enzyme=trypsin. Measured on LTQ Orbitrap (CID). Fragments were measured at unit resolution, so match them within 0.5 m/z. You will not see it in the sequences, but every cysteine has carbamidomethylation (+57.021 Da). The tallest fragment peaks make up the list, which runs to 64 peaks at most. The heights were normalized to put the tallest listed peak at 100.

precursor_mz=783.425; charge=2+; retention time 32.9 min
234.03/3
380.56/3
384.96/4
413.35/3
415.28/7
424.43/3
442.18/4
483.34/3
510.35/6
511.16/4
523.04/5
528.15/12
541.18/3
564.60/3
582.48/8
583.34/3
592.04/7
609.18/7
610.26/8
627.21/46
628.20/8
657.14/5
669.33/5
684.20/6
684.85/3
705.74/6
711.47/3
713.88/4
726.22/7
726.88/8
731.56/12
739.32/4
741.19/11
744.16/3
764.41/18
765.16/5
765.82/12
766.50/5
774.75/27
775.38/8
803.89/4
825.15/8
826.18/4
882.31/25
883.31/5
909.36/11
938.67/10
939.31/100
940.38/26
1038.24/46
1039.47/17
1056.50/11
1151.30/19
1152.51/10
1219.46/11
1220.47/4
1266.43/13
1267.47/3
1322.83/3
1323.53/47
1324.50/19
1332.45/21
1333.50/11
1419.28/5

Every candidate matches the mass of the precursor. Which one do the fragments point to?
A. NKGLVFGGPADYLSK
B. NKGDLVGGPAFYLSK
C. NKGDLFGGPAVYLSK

Answer: B, NKGDLVGGPAFYLSK. Matched b and y ions per candidate: 12 for A, 24 for B and 15 for C.

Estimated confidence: 99%
Annotated peaks: y9+ 939.31, y13+ 1323.53, b6+ 627.21, y10+ 1038.24, y9+ isotope 940.38, y8+ 882.31, b13+ 1332.45, y13+ isotope 1324.50, y12+ 1266.43, b5+ 528.15, b11+ 1056.50, b12+ 1219.46, b13+ isotope 1333.50, b10+ 909.36, b8+ 741.19, y7+ 825.15, b6+ isotope 628.20, b12++ or b6-NH3+ 610.26, y14++ 726.22, b6-H2O+ 609.18, b7+ 684.20, y5+ 657.14, y8+ isotope 883.31, b12+ isotope 1220.47, y7+ isotope 826.18, y2+ 234.03, y12+ isotope 1267.47